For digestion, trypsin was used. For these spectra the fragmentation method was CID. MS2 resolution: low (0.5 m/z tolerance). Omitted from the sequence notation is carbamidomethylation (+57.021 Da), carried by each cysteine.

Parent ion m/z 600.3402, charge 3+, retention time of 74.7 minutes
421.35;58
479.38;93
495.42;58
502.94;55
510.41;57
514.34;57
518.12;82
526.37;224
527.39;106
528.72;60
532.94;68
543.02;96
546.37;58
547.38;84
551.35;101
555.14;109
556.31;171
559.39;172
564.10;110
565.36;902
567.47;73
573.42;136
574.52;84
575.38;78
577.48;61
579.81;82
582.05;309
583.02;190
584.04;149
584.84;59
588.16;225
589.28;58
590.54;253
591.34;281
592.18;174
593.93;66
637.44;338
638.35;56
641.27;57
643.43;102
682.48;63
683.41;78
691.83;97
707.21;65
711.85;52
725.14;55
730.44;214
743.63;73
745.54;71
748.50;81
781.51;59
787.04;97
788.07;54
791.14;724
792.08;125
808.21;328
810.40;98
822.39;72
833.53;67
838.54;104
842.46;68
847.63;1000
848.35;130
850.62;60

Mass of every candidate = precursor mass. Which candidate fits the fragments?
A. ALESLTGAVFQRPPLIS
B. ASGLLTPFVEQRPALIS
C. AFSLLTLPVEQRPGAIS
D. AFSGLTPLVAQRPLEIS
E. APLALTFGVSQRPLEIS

Candidate A.

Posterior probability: 99%
Identified fragments: 479.38 y8++ | 514.34 b5 | 526.37 y5 | 527.39 y5 M+1 | 559.39 b11++ | 637.44 b12++ | 643.43 y12++ | 682.48 y6 | 791.14 b15++ | 808.21 y15++ | 810.40 y7 | 842.46 b9 | 847.63 b16++